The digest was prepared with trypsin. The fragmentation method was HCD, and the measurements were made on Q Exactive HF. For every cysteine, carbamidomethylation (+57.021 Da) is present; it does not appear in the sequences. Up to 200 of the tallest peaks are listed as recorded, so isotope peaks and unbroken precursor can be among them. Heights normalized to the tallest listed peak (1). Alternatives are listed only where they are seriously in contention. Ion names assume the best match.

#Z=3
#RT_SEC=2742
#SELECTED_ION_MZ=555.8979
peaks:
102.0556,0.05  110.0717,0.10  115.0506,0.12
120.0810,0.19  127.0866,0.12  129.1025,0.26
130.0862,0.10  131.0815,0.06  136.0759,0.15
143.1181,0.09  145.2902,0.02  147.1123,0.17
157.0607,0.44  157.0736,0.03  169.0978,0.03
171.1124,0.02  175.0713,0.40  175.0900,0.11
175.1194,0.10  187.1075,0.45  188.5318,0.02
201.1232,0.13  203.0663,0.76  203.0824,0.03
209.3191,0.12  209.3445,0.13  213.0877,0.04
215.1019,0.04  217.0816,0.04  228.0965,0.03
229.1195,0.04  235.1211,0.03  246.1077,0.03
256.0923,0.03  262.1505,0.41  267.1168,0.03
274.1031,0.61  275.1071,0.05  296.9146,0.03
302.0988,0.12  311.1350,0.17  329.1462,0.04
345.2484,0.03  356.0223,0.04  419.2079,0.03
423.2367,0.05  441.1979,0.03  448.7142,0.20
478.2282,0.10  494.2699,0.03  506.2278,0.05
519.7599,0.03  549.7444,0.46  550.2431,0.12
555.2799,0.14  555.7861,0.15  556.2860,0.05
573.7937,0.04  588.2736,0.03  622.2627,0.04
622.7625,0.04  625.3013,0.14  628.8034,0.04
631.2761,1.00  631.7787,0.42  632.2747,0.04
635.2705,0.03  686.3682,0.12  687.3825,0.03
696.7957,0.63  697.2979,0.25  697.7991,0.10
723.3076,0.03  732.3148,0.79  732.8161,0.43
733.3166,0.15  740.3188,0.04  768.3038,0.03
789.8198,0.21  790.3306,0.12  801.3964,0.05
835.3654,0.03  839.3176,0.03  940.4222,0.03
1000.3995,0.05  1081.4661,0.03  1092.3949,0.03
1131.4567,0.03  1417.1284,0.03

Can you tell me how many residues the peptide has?
The peptide has 14 residues.

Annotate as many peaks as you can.
631.2761 -> y10^2 | 732.3148 -> y12^2 | 203.0663 -> b2 | 696.7957 -> y11^2 | 274.1031 -> b3 | 549.7444 -> y9^2 | 732.8161 -> y12^2+i | 631.7787 -> y10^2+i | 262.1505 -> y2 | 175.0713 -> a2 | 697.2979 -> y11^2+i | 448.7142 -> y7^2 | 120.0810 -> imm(F) | 733.3166 -> y12^2+2i | 136.0759 -> imm(Y) | 550.2431 -> y9^2+i | 697.7991 -> y11^2+2i | 175.1194 -> y1 | 478.2282 -> y4 | 506.2278 -> y8^2 | 102.0556 -> imm(E) | 275.1071 -> b3+i | 740.3188 -> y6 | 632.2747 -> y10^2+2i | 217.0816 -> internal-SE | 256.0923 -> b3-18 | 246.1077 -> a3

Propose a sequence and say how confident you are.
{"SDAMYSDRDFSESR": "99%"}

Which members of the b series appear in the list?
b2 and b3.

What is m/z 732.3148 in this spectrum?
m/z 732.3148 represents y12^2, namely the last 12 residues (AMYSDRDFSESR), charge 2+.

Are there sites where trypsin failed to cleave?
1 left uncut: after R8.